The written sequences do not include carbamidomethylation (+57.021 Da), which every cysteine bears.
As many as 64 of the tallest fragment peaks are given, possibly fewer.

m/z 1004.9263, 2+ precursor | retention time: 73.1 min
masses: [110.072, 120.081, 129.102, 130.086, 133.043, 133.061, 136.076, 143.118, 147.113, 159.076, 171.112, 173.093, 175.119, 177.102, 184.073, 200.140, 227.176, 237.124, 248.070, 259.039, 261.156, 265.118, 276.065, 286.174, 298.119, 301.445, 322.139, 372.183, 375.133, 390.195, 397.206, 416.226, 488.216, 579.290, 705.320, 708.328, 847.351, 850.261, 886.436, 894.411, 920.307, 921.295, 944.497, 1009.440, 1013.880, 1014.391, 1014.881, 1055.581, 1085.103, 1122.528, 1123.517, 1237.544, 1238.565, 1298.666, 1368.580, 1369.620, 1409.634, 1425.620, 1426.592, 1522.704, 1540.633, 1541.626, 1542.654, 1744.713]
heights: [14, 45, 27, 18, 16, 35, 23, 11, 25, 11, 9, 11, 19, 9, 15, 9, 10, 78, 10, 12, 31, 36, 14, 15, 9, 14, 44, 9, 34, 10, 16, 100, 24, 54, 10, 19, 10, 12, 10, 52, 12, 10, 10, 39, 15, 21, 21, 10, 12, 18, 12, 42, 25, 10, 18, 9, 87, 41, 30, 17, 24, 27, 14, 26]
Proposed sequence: TYGFDGMDLDWEYPGSR
Certainty: almost certain
Modified residues: none; Theoretical neutral mass: 2007.8309 Da; Precursor error: +3.6 ppm; Matched intensity: 48%; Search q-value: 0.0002; Protein's organism: Danio rerio; Precursor neutral mass: 2007.838 Da; Residues whose order the peaks leave open: T1-Y2, P14-S16
What each peak is: {"immonium F": 120.081, "immonium Y": 136.076, "y1": 175.119, "a2": 237.124, "b2": 265.118, "b3": 322.139, "y4": 416.226, "y5": 579.290, "y6": 708.328, "y7": 894.411, "y8": 1009.440, "y9": 1122.528, "y10": 1237.544, "y11": 1368.580, "y12": 1425.620, "y13": 1540.633, "y13 M+1": 1541.626, "y15": 1744.713}

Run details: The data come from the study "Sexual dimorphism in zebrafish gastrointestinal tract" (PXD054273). The sample analysed here came from Danio rerio. Sample details: material: gastrointestinal tract. The peptides come from proteins digested with trypsin. The measurements used Q Exactive HF as the mass spectrometer and HCD for fragmentation.